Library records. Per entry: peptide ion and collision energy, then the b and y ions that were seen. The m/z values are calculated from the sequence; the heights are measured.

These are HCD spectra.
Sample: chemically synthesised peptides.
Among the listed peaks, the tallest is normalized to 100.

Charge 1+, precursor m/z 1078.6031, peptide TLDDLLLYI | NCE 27
215.139 → 19 = b2
295.165 → 16 = y2
330.166 → 21 = b3
445.193 → 56 = b4
558.277 → 74 = b5
671.361 → 100 = b6
784.445 → 36 = b7
947.508 → 24 = b8

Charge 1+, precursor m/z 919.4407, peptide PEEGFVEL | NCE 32
227.103 → 84 = b2
261.145 → 3 = y2
356.145 → 100 = b3
360.213 → 4 = y3
413.167 → 55 = b4
560.235 → 86 = b5
659.304 → 37 = b6
693.345 → 2 = y6
788.346 → 19 = b7

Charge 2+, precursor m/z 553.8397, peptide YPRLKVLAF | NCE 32
166.086 → 84 = y1
237.123 → 89 = y2
261.123 → 3 = b2
329.705 → 9 = b5++
350.207 → 9 = y3
379.240 → 33 = b6++
417.224 → 13 = b3
423.782 → 2 = y7++
435.782 → 77 = b7++
471.300 → 100 = b8++
472.308 → 15 = y8++
530.309 → 11 = b4
577.371 → 2 = y5
658.404 → 67 = b5
690.455 → 2 = y6
757.472 → 84 = b6
846.556 → 4 = y7
870.556 → 85 = b7
941.593 → 18 = b8
943.609 → 7 = y8

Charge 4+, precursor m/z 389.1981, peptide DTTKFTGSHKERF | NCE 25
166.086 → 12 = y1
217.082 → 14 = b2
287.484 → 2 = y7+++
290.166 → 6 = y4++
321.167 → 6 = y8+++
322.187 → 2 = y2
358.696 → 13 = y5++
370.189 → 69 = y9+++
376.185 → 9 = b7++
402.212 → 5 = y6++
412.888 → 16 = y10+++
430.722 → 63 = y7++
446.570 → 100 = y11+++
451.230 → 13 = y3
480.253 → 39 = y12+++
481.246 → 59 = y8++
554.780 → 90 = y9++
579.325 → 9 = y4
593.293 → 3 = b5
618.828 → 12 = y10++
860.437 → 2 = y7

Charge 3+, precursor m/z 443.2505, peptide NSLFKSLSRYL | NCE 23
132.102 → 2 = y1
202.082 → 21 = b2
269.653 → 4 = y4++
295.165 → 2 = y2
315.166 → 7 = b3
326.195 → 3 = y5++
369.711 → 2 = y6++
433.758 → 24 = y7++
451.266 → 5 = y3
507.293 → 100 = y8++
538.298 → 58 = y4
563.835 → 91 = y9++
590.330 → 1 = b5
607.351 → 73 = y10++
651.382 → 8 = y5
677.362 → 3 = b6
738.414 → 25 = y6
866.509 → 2 = y7

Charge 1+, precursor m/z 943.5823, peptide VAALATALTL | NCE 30
132.102 → 7 = y1
171.113 → 19 = b2
233.150 → 21 = y2
242.150 → 93 = b3
346.234 → 10 = y3
355.234 → 62 = b4
426.271 → 76 = b5
527.319 → 90 = b6
598.356 → 100 = b7
711.440 → 21 = b8
812.488 → 10 = b9

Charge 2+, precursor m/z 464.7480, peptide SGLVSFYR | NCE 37
145.061 → 10 = b2
175.119 → 26 = y1
258.145 → 29 = b3
338.182 → 7 = y2
485.251 → 13 = y3
572.283 → 100 = y4
671.351 → 61 = y5
784.435 → 5 = y6
841.457 → 4 = y7

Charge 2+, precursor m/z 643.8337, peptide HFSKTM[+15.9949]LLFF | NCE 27
166.086 → 29 = y1
285.135 → 50 = b2
313.155 → 65 = y2
372.167 → 4 = b3
374.676 → 2 = b6++
426.239 → 4 = y3
431.218 → 42 = b7++
487.760 → 100 = b8++
500.262 → 5 = b4
561.294 → 91 = b9++
601.309 → 3 = b5
748.345 → 8 = b6
787.406 → 3 = y6
861.429 → 15 = b7
974.513 → 41 = b8
1002.533 → 33 = y8
1121.581 → 8 = b9
1149.601 → 23 = y9

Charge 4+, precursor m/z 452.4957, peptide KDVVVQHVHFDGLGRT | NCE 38
120.066 → 6 = y1
223.640 → 2 = y4++
244.129 → 21 = b2
276.167 → 4 = y2
333.188 → 63 = y3
343.198 → 26 = b3
403.730 → 5 = b7++
435.563 → 1 = b11+++
442.266 → 24 = b4
446.272 → 13 = y4
451.728 → 20 = y8++
453.264 → 2 = b8++
492.265 → 2 = b13+++
501.262 → 4 = y9++
503.294 → 100 = y5
521.793 → 2 = b9++
541.334 → 7 = b5
569.791 → 9 = y10++
618.321 → 34 = y6
633.821 → 2 = y11++
669.393 → 2 = b6
683.355 → 6 = y12++
732.889 → 2 = y13++
765.389 → 26 = y7
766.404 → 10 = b14++
806.452 → 3 = b7
902.448 → 31 = y8
905.520 → 3 = b8
1001.516 → 10 = y9
1138.575 → 3 = y10

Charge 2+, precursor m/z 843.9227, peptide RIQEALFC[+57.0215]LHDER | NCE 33
175.119 → 23 = y1
304.162 → 100 = y2
419.188 → 5 = y3
527.294 → 7 = b4
634.832 → 2 = b10++
669.331 → 3 = y5
692.346 → 11 = b11++
711.415 → 4 = b6
756.867 → 6 = b12++
765.872 → 5 = y12++
858.483 → 5 = b7
976.431 → 2 = y7
1018.514 → 4 = b8
1089.515 → 4 = y8
1131.598 → 8 = b9
1160.552 → 7 = y9
1268.657 → 5 = b10
1289.594 → 3 = y10
1383.684 → 50 = b11
1417.653 → 4 = y11
1512.726 → 8 = b12
1530.737 → 7 = y12

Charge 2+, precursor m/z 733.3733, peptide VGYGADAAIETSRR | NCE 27
175.119 → 20 = y1
320.160 → 2 = b3
377.182 → 2 = b4
418.252 → 1 = y3
448.219 → 2 = b5
452.254 → 100 = y8++
509.767 → 2 = y9++
519.300 → 10 = y4
563.246 → 9 = b6
573.797 → 6 = y11++
634.283 → 2 = b7
648.342 → 4 = y5
655.328 → 16 = y12++
683.839 → 9 = y13++
705.320 → 3 = b8
761.426 → 3 = y6
818.404 → 2 = b9
832.464 → 2 = y7
903.501 → 8 = y8
1018.528 → 3 = y9
1309.650 → 3 = y12